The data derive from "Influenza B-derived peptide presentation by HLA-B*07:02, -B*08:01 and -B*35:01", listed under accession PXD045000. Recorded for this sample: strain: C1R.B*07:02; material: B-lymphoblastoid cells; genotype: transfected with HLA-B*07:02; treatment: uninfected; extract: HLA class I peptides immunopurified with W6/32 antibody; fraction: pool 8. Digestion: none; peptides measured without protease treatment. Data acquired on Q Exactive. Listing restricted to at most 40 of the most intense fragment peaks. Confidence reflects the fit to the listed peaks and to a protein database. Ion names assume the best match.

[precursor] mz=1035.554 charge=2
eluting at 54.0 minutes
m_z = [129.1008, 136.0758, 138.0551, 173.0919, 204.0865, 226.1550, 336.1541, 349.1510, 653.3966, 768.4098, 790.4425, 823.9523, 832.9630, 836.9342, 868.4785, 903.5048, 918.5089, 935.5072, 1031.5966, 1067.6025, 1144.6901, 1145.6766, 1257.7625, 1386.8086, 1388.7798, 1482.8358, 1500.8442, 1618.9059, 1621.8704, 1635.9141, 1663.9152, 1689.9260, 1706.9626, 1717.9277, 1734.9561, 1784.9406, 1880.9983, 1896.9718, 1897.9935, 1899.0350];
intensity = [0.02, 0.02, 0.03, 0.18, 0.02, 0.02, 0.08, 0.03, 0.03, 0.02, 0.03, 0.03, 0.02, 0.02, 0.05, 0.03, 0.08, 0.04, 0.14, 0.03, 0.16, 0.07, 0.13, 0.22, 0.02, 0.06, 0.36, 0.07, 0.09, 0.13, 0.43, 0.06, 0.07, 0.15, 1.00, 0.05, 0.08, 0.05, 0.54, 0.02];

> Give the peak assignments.
y2 173.0919, y3 336.1541, b2 226.1550, b7 653.3966, b9 918.5089, b10 1031.5966, b11 1144.6901, b12 1257.7625, b13 1386.8086, b14 1500.8442, b15 1663.9152, b16 1734.9561, b17 1897.9935, b14-H2O 1482.8358, b15-NH3(2+) 823.9523, b16-NH3 1717.9277, b17-NH3 1880.9983, a15 1635.9141, a16 1706.9626, int NYA 349.1510, imm(Y) 136.0758

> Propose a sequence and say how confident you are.
KPGSGIIHQIILENYAYPG
Reliability: very high, 99%